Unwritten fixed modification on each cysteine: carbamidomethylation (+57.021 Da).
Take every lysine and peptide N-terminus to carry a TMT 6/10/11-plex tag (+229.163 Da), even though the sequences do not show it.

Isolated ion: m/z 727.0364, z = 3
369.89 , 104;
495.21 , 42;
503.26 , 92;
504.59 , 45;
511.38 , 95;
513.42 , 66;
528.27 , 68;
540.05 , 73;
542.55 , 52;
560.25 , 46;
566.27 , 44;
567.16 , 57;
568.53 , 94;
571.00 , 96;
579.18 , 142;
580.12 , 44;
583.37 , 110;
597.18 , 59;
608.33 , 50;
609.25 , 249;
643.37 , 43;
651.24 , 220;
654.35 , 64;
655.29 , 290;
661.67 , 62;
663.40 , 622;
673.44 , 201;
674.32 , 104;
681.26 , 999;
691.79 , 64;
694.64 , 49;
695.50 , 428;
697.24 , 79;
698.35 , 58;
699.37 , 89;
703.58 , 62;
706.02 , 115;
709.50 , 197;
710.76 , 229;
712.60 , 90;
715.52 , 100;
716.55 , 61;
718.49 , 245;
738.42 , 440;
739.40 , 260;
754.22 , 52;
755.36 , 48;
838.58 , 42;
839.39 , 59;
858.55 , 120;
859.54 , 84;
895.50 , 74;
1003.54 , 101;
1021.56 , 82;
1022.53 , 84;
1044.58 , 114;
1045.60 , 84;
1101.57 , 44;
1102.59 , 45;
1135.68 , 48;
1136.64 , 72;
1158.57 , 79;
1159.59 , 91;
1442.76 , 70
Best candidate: ASDGIGQGEGGPSVPLHTDR
Match confidence: strong
Chemical formula: C88[13C]4H148N27[15N]O33 | Theoretical neutral mass: 2178.0868 Da | Intensity explained: 30% | Bonds covered: 8 of 19 | Protein: Microtubule-associated serine/threonine-protein kinase 4 (MAST4, O15021) | Position in protein: 2260-2279 | Species: Homo sapiens | Residues the ladder does not order: A1-G4, G6-Q7, G8-E9, P12-V14, P15-L16, H17-R20
Assignments: 369.89 -> y6²⁺; 503.26 -> b3 or y15³⁺; 528.27 -> y4; 540.05 -> y10²⁺; 560.25 -> b4; 568.53 -> y11²⁺; 571.00 -> b11-H2O²⁺; 661.67 -> y13²⁺; 673.44 -> b5; 674.32 -> b5+i; 712.60 -> b14-H2O²⁺; 738.42 -> y6; 739.40 -> y6+i; 754.22 -> y15²⁺; 858.55 -> b7; 859.54 -> b7+i; 1021.56 -> y9; 1044.58 -> b9; 1045.60 -> b9+i; 1101.57 -> b10; 1135.68 -> y11; 1158.57 -> b11

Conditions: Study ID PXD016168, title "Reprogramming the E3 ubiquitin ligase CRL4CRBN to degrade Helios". Origin (species): Homo sapiens. Conditions of this sample: run type: fraction series; strain: Jurkat; material: cells; health: T-cell acute lymphoblastic leukemia cell line; time: 4 hours; tmt channels: vehicle (DMSO) x3, ALV1 1 µM, ALV2 1 µM; fraction: 10. Proteolysis was carried out with trypsin. Precursors were fragmented using CID; instrument: Orbitrap Fusion Lumos. Low-resolution MS/MS; allow 0.5 m/z on fragment masses.